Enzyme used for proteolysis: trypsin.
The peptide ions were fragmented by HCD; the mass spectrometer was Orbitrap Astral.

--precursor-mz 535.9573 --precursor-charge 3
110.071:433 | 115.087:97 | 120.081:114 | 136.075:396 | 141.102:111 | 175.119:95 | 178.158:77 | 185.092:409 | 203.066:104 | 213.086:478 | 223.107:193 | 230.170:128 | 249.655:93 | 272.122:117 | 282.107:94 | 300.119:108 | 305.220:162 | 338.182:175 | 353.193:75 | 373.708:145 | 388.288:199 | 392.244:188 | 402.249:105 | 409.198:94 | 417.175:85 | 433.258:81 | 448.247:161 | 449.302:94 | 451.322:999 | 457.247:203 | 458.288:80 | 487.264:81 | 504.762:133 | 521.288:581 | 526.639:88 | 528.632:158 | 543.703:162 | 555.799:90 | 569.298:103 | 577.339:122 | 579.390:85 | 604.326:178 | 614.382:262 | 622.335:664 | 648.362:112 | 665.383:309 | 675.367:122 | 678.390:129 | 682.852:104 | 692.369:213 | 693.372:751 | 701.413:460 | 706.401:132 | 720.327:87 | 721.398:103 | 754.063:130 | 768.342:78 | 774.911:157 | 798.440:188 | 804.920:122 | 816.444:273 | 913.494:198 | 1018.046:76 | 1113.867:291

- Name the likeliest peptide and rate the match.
  (tmtpro)-SETAPDSYK(tmtpro)
Est. probability: 0.99

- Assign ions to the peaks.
  136.08 imm Y, 185.09 int PD-CO, 203.07 int DS, 213.09 int PD, 282.11 int PDS-H2O, 300.12 int PDS, 392.24 b1, 448.25 y5-H2O++, 451.32 y1, 457.25 y5++, 521.29 b2, 604.33 b3-H2O, 614.38 y2, 622.34 b3, 675.37 b4-H2O, 693.37 b4, 701.41 y3, 816.44 y4, 913.49 y5

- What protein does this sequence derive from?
  Ensconsin (MAP7, Q14244), residues 20 to 28.